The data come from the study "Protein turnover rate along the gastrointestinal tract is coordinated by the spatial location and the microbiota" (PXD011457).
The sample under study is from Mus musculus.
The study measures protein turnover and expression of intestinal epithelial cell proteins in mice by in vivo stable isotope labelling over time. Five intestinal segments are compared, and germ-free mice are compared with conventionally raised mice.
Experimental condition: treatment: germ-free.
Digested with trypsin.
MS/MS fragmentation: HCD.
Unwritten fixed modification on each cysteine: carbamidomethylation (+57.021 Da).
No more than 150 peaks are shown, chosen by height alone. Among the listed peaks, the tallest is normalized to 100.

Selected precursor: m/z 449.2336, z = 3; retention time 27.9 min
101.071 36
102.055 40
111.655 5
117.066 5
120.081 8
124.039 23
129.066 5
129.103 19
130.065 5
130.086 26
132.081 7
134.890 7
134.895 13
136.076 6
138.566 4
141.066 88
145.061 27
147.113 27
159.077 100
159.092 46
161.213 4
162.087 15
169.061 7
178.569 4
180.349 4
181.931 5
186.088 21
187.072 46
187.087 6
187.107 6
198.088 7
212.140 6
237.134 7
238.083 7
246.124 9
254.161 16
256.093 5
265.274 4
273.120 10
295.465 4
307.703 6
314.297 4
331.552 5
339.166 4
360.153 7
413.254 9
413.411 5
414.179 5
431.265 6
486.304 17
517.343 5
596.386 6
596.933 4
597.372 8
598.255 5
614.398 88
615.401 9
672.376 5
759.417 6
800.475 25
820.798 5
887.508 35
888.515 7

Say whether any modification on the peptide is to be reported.
No, none to report.

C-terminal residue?
That is lysine (K).

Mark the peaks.
147.113 y1+ +K
517.343 y4+ +RLT
614.398 y5+ +P
307.703 y5++
800.475 y6+ +W
887.508 y7+ +S
187.072 b2+ +GE
129.103 y1-H2O+
130.086 y1-NH3+
596.386 y5-H2O+
597.372 y5-NH3+
169.061 b2-H2O+
256.093 b3-H2O+
159.077 a2+
117.066 SG-CO internal
145.061 SG internal
186.088 GQ internal
254.161 PR internal
273.120 SGQ internal
360.153 SGQS internal
101.071 immonium Q
102.055 immonium E
159.092 immonium W
615.401 y5+ 13C
888.515 y7+ 13C

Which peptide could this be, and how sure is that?
GESGQSWPRLTK
ID confidence: high, 99%
Runners-up: n/a

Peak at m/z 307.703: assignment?
m/z 307.703 is due to y5++, that is, the last 5 residues (PRLTK), charge 2+.